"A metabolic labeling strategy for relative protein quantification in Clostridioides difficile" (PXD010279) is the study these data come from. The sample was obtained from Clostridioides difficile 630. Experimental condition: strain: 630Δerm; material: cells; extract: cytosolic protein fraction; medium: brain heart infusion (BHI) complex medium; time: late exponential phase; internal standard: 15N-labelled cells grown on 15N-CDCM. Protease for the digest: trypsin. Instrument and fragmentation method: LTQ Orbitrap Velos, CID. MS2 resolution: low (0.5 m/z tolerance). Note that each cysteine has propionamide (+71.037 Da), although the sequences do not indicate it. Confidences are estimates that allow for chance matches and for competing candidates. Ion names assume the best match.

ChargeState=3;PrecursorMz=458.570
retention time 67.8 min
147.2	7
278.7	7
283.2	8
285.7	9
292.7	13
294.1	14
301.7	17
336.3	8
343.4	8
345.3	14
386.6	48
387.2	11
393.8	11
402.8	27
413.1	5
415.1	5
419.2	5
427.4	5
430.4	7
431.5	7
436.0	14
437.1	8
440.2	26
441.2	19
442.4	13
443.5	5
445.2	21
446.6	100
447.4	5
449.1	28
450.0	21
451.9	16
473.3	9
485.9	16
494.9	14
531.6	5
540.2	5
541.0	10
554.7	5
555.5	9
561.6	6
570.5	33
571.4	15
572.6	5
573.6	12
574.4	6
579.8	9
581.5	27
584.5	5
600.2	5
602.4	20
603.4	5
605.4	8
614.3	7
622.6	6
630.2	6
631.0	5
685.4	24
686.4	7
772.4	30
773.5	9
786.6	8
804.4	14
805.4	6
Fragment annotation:
m/z 386.6: y6(2+)
m/z 570.5: y4
m/z 772.4: y6
m/z 402.8: b8(2+)
m/z 685.4: y5
m/z 602.4: b6
m/z 301.7: b6(2+)
m/z 571.4: y4 M+1
m/z 294.1: y2
m/z 345.3: b7(2+)
m/z 494.9: y8(2+)
m/z 804.4: b8
m/z 292.7: b6-H2O(2+)
m/z 393.8: b8-H2O(2+)
m/z 541.0: b10(2+)
m/z 579.8: y10(2+)
m/z 473.3: b5
m/z 773.5: y6 M+1
m/z 285.7: y4(2+)
m/z 343.4: y5(2+)
m/z 605.4: b11-H2O(2+)
m/z 336.3: b7-H2O(2+)
m/z 614.3: b11(2+)
m/z 147.2: y1
m/z 686.4: y5 M+1
m/z 805.4: b8 M+1
m/z 603.4: b6 M+1
Sequence: SKGLSESDIYFK
Match confidence: confident
Close rivals: -
Cleavages seen: 8 of 11
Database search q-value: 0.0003
Species: Clostridioides difficile